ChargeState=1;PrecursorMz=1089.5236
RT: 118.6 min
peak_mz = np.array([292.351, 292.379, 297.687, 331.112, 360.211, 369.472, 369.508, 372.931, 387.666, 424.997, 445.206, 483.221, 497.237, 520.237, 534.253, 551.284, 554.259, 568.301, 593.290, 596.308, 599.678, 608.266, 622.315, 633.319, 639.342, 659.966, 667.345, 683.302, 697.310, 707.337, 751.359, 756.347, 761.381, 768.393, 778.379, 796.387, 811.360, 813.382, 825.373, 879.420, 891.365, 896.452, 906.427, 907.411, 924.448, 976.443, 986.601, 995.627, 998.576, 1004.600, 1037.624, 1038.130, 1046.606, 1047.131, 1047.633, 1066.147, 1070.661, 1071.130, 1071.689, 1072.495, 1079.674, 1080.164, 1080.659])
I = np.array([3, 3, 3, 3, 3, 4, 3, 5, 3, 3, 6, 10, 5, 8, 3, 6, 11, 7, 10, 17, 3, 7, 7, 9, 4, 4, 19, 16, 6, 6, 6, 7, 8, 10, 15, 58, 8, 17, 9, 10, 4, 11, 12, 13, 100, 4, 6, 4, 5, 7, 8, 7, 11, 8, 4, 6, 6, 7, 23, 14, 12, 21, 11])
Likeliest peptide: IYGYVAEQF (near certain, 99%)
PTMs: none
Chemical formula: C53H72N10O15
Precursor error: -1.4 ppm
Explained intensity: 49%
Bonds covered: 8 of 8
Fragment ions:
483.221  internal-YGYV
497.237  b4
593.290  y5
596.308  b5
667.345  b6
756.347  y6
768.393  a7
778.379  b7-H2O
796.387  b7
813.382  y7
896.452  a8
906.427  b8-H2O
907.411  b8-NH3
924.448  b8
976.443  y8
1072.495  precursor-NH3

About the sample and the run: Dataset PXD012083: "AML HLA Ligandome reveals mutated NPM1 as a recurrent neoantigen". The sample comes from Homo sapiens. Sample conditions: material: peripheral blood mononuclear cells; clinical group: acute myeloid leukemia; extract: HLA-bound peptides (immunoprecipitation). There was no protease digestion in this experiment. How were the ions fragmented? By CID.